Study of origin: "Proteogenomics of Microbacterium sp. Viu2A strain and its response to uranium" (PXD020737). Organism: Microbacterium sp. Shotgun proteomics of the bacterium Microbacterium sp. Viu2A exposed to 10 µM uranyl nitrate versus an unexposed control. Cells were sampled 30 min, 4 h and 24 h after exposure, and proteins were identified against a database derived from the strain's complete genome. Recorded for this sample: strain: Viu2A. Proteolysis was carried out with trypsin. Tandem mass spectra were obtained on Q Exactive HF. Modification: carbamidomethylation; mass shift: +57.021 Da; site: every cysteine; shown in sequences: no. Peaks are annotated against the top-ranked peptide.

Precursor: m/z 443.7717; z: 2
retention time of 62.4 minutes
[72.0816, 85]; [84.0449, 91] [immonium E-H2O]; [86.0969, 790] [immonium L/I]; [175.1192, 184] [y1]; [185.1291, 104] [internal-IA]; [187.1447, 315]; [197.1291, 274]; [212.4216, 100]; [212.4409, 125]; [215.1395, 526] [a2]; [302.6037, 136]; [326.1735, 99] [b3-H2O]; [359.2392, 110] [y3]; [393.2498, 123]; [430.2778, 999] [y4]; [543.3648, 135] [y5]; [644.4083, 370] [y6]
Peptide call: ELTIALAR (high)
Modifications: none | Molecular formula: C39H71N11O12 | Calculated monoisotopic mass: 885.5284 Da | Mass error: +0.5 ppm | Cleavages seen: 5 of 7 | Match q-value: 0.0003 | Measured neutral mass: 885.529 Da | Order not fixed by the main ion series: E1-L2, L6-A7